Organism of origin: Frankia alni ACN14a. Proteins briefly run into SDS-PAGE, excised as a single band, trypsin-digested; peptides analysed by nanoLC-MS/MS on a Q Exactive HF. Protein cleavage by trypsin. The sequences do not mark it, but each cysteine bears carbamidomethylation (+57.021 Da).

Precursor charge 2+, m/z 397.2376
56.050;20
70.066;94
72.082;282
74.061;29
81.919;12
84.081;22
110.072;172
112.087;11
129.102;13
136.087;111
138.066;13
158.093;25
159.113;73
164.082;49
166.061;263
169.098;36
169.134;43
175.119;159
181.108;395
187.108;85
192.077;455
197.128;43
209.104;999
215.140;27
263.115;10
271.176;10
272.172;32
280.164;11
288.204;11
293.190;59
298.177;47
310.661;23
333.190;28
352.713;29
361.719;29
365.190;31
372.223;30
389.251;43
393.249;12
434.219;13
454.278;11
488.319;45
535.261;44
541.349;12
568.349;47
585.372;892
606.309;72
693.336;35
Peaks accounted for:
175.119 y1 +R
288.204 y2 +L
389.251 y3 +T
488.319 y4 +V
585.372 y5 +P
293.190 y5^2
361.719 y6^2 +H
209.104 b2 +AH
158.093 y1-17
271.176 y2-17
372.223 y3-17
568.349 y5-17
352.713 y6-18^2
181.108 a2
169.134 int(PV-28)
197.128 int(PV)
215.140 int(TL)
280.164 int(PVT-18)
298.177 int(PVT)
70.066 immonium P
72.082 immonium V
74.061 immonium T
110.072 immonium H
112.087 immonium R-17
Likeliest peptide: AHPVTLR - 0.99
Chemical formula: C35H60N12O9; Calculated mass: 792.4606 Da; Precursor mass error: +0.0 ppm; Cleavages seen: 6 of 6; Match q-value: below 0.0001; Precursor neutral mass: 792.461 Da